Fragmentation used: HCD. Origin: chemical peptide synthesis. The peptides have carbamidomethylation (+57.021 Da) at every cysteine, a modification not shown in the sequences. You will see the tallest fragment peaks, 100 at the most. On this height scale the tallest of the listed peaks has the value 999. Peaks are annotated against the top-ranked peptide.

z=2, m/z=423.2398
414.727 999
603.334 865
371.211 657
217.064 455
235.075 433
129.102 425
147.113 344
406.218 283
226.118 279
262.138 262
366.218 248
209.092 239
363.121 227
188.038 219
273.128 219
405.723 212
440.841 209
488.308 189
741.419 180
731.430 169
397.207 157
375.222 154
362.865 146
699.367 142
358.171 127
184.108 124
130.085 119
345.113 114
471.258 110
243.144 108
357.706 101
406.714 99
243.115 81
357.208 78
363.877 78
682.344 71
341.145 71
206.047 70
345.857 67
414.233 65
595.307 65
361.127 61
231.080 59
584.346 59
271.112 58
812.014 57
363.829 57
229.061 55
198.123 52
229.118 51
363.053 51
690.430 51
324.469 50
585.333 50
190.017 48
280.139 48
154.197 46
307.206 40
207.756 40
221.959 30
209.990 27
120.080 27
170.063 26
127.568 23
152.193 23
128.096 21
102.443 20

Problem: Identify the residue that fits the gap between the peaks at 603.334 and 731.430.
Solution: The step is 128.096; lysine (K) has residue mass 128.095 and matches it.

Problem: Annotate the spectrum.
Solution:
147.113  y1 +K
262.138  y2 +D
375.222  y3 +L
488.308  y4 +I
603.334  y5 +D
731.430  y6 +K
366.218  y6^2
243.144  b2 +NK
358.171  b3 +D
471.258  b4 +I
584.346  b5 +L
699.367  b6 +D
129.102  y1-H2O
130.085  y1-NH3
357.208  y3-H2O
357.706  y6-NH3^2
226.118  b2-NH3
341.145  b3-NH3
682.344  b6-NH3
414.233  p-H2O^2
414.727  p-NH3^2
229.118  internal-DI

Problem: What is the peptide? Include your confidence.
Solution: NKDILDK
Assignment confidence: 0.99
Other possibilities: none in contention

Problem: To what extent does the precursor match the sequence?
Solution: The calculated m/z is 423.2400, so the error is -0.5 ppm.

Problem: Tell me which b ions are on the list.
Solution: b2, b3, b4, b5 and b6.